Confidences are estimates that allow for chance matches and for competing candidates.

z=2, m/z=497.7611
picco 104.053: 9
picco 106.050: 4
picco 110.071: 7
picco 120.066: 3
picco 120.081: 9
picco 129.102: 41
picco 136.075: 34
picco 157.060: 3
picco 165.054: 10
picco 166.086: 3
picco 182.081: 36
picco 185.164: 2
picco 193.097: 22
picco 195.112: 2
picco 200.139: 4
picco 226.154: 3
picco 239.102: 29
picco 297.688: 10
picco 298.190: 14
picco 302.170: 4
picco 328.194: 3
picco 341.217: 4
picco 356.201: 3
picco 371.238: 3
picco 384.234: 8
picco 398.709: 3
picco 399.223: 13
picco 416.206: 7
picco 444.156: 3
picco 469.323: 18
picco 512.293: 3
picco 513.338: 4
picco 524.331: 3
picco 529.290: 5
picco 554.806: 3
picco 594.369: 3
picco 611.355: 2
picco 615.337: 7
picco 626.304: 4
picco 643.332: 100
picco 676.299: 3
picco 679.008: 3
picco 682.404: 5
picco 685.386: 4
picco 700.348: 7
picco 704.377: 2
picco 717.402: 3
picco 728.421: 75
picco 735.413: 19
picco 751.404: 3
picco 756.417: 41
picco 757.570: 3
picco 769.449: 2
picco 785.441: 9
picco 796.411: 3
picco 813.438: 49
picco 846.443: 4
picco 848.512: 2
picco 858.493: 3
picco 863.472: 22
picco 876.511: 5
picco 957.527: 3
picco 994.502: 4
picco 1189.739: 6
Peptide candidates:
  MQRLNIGY (99%)
PTMs: none | Chemical formula: C43H71N13O12S | Matched intensity: 65% | Precursor neutral mass: 993.508 Da
Fragment assignments: [(643.332, "b5"), (728.421, "a6"), (813.438, "b7"), (756.417, "b6"), (182.081, "y1"), (136.075, "imm. Y"), (239.102, "y2"), (863.472, "y7"), (735.413, "y6"), (785.441, "a7"), (104.053, "imm. M"), (384.234, "int RLN"), (416.206, "b3"), (615.337, "a5"), (529.290, "b4"), (846.443, "y7-NH3"), (626.304, "b5-NH3"), (341.217, "int LNI"), (796.411, "b7-NH3"), (512.293, "int QRLN"), (398.709, "b7-NH3 2+")]

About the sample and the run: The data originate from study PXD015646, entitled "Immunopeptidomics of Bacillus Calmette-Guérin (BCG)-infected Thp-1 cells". Sample conditions: organism: Homo sapiens infected with Mycobacterium bovis BCG; strain: THP-1; material: macrophage-like cells (PMA-differentiated); treatment: infection with BCG-GFP; extract: HLA class I-bound peptides (W6/32 immunoprecipitation); fraction: pooled odd HPLC fractions. A protease was not used on the sample before the peptides were measured. MS instrument: Orbitrap Fusion Lumos.